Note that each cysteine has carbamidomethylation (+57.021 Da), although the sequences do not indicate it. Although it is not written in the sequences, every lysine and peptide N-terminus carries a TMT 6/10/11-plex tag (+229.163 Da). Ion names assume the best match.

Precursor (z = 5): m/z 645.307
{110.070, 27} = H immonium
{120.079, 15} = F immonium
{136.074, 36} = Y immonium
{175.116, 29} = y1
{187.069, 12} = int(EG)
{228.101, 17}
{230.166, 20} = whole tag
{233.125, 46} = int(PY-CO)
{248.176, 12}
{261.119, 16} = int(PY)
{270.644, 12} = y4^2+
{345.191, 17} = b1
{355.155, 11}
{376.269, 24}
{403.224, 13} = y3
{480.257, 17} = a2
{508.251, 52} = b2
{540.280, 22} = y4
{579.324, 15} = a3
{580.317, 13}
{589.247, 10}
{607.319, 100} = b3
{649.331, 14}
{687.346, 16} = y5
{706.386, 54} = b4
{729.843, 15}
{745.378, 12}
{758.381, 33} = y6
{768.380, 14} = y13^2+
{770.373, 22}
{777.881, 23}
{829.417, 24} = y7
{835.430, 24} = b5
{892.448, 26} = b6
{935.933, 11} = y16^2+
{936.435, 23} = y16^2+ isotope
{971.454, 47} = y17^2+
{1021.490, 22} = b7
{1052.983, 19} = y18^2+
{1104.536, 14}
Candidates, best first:
  DYVVEGEPYAGYDRHNAEVAAFHLDR (99%)
Modified residues: only the fixed ones
Chemical formula: C141[13C]4H209N38[15N]O45
Bond coverage: 17 of 25
Source protein: Glycosaminoglycan xylosylkinase (Fam20b, Q8VCS3)
Taxon: Mus musculus

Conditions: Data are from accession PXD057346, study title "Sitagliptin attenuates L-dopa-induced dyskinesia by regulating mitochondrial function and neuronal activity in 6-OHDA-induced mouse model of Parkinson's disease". Biological source: Mus musculus. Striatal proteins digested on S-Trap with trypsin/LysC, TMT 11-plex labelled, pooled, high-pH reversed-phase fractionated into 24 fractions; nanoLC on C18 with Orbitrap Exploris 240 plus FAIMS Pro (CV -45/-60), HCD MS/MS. Recorded for this sample: run type: fraction series; material: striatum; mixed conditions: vehicle + L-dopa and sitagliptin + L-dopa; fraction: fraction 05. The digestion used trypsin. Peptides were fragmented with HCD and the spectra were recorded on Orbitrap Exploris 240.